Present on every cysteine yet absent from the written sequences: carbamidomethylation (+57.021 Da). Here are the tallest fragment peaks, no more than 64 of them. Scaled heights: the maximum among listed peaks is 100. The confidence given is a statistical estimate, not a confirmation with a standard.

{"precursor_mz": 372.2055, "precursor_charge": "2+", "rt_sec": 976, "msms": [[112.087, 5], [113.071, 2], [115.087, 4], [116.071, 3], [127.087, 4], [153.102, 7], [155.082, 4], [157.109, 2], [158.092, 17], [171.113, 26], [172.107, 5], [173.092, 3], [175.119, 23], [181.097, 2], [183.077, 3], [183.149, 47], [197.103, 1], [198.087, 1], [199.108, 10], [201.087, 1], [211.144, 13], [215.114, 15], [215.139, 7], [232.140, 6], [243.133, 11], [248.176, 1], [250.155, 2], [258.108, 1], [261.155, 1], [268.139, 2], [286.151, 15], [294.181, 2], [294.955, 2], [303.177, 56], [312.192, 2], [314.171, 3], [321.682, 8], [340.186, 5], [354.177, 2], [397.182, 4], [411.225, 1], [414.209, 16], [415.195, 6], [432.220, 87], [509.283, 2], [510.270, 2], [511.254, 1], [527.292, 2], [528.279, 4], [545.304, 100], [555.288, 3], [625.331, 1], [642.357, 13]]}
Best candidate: TPLEAGR, confident, 99%
Modifications: none
Calculated monoisotopic mass: 742.3974 Da
Observed mass: 742.396 Da
Residues whose order the peaks leave open: none
Peak labels:
  175.119 y1
  232.140 y2
  303.177 y3
  432.220 y4
  545.304 y5
  642.357 y6
  321.682 y6^2+
  199.108 b2
  312.192 b3
  157.109 y1-18
  158.092 y1-17
  215.114 y2-17
  286.151 y3-17
  414.209 y4-18
  415.195 y4-17
  527.292 y5-18
  528.279 y5-17
  625.331 y6-17
  181.097 b2-18
  294.181 b3-18
  171.113 a2
  173.092 int EA-28
  183.077 int EA-18
  183.149 int PL-28
  201.087 int EA
  211.144 int PL
  215.139 int LE-28
  243.133 int LE
  258.108 int EAG
  314.171 int LEA
  340.186 int PLE
  411.225 int PLEA
  112.087 immonium R-17

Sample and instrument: The sample: run type: standard. Precursors were fragmented using HCD. Origin: chemical peptide synthesis.